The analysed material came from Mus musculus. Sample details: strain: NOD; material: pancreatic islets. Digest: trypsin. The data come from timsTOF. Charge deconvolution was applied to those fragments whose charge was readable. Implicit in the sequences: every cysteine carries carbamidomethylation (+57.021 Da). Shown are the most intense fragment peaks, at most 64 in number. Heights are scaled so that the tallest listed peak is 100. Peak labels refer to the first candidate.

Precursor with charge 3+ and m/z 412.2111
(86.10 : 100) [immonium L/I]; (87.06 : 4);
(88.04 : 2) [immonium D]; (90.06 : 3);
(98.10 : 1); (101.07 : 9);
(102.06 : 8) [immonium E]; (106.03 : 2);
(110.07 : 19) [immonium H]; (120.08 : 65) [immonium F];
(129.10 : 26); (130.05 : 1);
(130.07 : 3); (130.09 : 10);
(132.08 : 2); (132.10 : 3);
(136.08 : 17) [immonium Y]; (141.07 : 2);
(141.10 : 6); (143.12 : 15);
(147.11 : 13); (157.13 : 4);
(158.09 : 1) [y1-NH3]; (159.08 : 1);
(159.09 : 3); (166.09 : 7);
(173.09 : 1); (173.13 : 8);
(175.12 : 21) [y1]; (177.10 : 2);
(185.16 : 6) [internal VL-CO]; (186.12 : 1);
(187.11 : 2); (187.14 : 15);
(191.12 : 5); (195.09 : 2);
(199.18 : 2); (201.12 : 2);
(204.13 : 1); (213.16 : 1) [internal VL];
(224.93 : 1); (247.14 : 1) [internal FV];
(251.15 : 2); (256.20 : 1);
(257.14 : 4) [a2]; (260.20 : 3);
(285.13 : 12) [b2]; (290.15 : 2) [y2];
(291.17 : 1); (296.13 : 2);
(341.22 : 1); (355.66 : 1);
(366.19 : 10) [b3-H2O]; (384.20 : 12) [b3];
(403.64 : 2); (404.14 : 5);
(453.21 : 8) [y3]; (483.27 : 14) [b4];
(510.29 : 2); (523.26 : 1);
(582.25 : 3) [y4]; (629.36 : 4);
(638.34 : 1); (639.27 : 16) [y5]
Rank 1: HFVVLGEYDR [secure, 99%]
Modifications: none | Calculated mass: 1233.6142 Da | Precursor error: -2.2 ppm | Source protein: Chymopasin (Ctrl, Q9ER05) | Protein positions: 83-92 | Organism: Mus musculus | Neutral mass: 1233.611 Da